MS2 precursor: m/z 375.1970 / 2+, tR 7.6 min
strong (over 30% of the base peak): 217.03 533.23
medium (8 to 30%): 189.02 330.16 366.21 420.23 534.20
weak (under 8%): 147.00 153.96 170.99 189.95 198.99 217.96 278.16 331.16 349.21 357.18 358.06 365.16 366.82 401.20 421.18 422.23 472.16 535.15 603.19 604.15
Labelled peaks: [(147.00, "y1 +K"), (533.23, "y5"), (217.03, "b2 +ES"), (603.19, "b6"), (330.16, "b3-H2O"), (189.02, "a2"), (366.21, "p-H2O(2+)"), (534.20, "y5+i"), (604.15, "b6+i")]
First choice: ESMIAAK - 50%

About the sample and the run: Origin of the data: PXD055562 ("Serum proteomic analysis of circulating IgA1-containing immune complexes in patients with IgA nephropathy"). The sample originates from Homo sapiens. Experimental condition: material: blood serum; extract: polymeric IgA1 fraction. Cleaved with trypsin. Instrument of acquisition: LTQ Orbitrap Velos. Fragments were measured at unit resolution, so match them within 0.5 m/z.